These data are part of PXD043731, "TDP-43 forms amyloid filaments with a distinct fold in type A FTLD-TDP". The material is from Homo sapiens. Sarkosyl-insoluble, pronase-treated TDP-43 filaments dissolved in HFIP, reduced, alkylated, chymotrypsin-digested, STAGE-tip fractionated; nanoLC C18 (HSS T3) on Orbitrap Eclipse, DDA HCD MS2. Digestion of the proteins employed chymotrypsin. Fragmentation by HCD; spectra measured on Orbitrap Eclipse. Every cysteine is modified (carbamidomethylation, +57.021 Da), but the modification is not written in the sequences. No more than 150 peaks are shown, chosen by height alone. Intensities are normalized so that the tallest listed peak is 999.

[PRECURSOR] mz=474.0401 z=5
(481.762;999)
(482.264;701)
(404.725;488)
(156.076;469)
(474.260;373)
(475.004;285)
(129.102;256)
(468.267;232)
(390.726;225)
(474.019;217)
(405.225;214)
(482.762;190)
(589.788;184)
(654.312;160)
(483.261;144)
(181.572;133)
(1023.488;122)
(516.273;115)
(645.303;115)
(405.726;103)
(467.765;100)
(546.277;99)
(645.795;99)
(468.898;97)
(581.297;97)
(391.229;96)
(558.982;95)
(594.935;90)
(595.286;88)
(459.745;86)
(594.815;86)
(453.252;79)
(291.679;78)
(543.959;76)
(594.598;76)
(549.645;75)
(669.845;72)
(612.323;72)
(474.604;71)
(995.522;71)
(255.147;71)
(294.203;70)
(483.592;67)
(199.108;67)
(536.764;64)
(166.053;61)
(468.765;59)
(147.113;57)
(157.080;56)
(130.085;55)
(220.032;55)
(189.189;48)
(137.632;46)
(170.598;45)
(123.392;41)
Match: TRRAPPEPGPESGQARGEHTVH
Confidence in the match: 0.90
PTMs: none
Precursor error: +0.2 ppm
Cleavages seen: 9 of 21
Organism: Homo sapiens
Measured neutral mass: 2365.164 Da
Specificity: one end was not made by the enzyme
Peak labels: y1 156.076, y1 iso1 157.080, y2 255.147, b5^2 291.679, b7^2 404.725, b7^2 iso1 405.225, b7^2 iso2 405.726, b8^2 453.252, b4-17 468.267, y13^3 468.898, b9^2 481.762, b9^2 iso1 482.264, b9^2 iso2 482.762, b9^2 iso3 483.261, y10^2 546.277, y11^2 589.788, b11^2 594.815, y12-18^2 645.303, y12-17^2 645.795, y12^2 654.312